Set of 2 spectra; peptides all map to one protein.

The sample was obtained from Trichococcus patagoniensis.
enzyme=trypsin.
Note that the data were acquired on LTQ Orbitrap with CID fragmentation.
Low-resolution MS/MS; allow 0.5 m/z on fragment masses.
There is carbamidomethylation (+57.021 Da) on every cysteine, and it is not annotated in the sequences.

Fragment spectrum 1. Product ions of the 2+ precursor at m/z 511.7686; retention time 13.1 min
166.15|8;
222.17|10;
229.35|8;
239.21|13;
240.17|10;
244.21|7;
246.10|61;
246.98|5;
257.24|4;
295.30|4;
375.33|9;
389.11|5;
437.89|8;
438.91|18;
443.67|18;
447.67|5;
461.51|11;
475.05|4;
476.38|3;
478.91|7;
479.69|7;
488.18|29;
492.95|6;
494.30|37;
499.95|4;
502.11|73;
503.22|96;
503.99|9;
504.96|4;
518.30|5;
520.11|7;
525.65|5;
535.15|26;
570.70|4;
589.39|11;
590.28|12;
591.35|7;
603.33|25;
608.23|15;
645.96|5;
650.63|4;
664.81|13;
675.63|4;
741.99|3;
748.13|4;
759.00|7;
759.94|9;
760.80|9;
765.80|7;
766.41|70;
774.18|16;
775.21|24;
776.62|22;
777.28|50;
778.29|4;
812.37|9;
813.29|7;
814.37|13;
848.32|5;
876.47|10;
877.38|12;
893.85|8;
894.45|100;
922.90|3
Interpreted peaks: y2 +AR at 246.10 | y3 +E at 375.33 | y4 +I at 488.18 | y5 +D at 603.33 | y6 +Y at 766.41 | y7 +Q at 894.45 | y7(2+) at 447.67 | b2 +KQ at 257.24 | b4 +YD at 535.15 | b6 +IE at 777.28 | b7 +A at 848.32 | y7-H2O at 876.47 | y7-NH3 at 877.38 | b2-H2O at 239.21 | b4-NH3 at 518.30 | b6 M+1 at 778.29
Rank 1: KQYDIEAR
Posterior probability: 0.99

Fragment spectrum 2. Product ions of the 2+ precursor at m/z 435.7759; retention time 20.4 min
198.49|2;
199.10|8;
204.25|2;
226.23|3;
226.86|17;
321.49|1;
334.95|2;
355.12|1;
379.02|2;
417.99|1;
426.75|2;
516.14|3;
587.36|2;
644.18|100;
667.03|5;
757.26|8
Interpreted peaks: y5 at 516.14 | y7 +GA at 644.18 | y8 +L at 757.26 | b2 +IL at 226.86 | b4 +GA at 355.12 | b7 +QAI at 667.03 | a2 at 199.10 | p-H2O(2+) at 426.75
Rank 1: ILGAQAIGK
Posterior probability: 0.99

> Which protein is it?
NADPH-dependent 2,4-dienoyl-CoA reductase/sulfur reductase-like enzyme (C8U37_10848, A0A2T5IKY5).

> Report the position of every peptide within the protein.
KQYDIEAR (70-77), ILGAQAIGK (387-395).

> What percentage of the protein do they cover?
The peptides include 17 of the 565 residues of the protein (3%).